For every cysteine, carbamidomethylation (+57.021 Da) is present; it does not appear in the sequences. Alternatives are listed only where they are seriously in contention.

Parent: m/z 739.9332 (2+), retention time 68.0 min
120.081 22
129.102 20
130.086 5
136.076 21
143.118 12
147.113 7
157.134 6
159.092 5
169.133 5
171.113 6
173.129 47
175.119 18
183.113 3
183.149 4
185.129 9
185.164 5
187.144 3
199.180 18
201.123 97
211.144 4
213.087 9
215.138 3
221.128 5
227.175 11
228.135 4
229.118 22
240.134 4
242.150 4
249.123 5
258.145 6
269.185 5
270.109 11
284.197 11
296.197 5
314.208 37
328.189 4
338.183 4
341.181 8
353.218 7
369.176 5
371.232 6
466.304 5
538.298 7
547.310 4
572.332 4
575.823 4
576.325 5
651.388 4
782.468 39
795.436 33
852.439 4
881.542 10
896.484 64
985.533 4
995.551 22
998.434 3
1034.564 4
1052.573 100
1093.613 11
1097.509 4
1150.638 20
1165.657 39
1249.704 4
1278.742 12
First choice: SILLGVTGSISLYR
Certainty: 99%
Modified residues: none
Formula: C67H115N17O20
Calculated monoisotopic mass: 1477.8504 Da
Mass error: +1.0 ppm
Intensity explained: 66%
Bond coverage: 10 of 13
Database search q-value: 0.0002
Measured neutral mass: 1477.852 Da
Matched peaks:
120.081 22 ?
129.102 20 ?
130.086 5 ?
136.076 21 immonium Y
143.118 12 LG-CO internal
147.113 7 ?
157.134 6 ?
159.092 5 ?
169.133 5 ?
171.113 6 LG internal
173.129 47 a2
175.119 18 y1
183.113 3 b2-H2O
183.149 4 ?
185.129 9 ?
185.164 5 ?
187.144 3 ?
199.180 18 IL-CO internal
201.123 97 b2
211.144 4 ?
213.087 9 ?
215.138 3 ?
221.128 5 ?
227.175 11 IL internal
228.135 4 ?
229.118 22 ?
240.134 4 GVT-H2O internal
242.150 4 ?
249.123 5 ?
258.145 6 GVT internal
269.185 5 ?
270.109 11 ?
284.197 11 LLG internal
296.197 5 b3-H2O
314.208 37 b3
328.189 4 ?
338.183 4 y2
341.181 8 ?
353.218 7 ?
369.176 5 ?
371.232 6 LGVT internal
466.304 5 b5-H2O
538.298 7 y4
547.310 4 ?
572.332 4 ?
575.823 4 ?
576.325 5 ?
651.388 4 y5
782.468 39 ?
795.436 33 y7
852.439 4 ?
881.542 10 ?
896.484 64 y8
985.533 4 ?
995.551 22 y9
998.434 3 ?
1034.564 4 y10-H2O
1052.573 100 y10
1093.613 11 ?
1097.509 4 ?
1150.638 20 ?
1165.657 39 y11
1249.704 4 ?
1278.742 12 y12

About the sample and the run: The sample: organism: Metallosphaera javensis; material: whole cells; treatment: none (host monoculture). enzyme=trypsin. Instrument and fragmentation method: Orbitrap Exploris 480, HCD.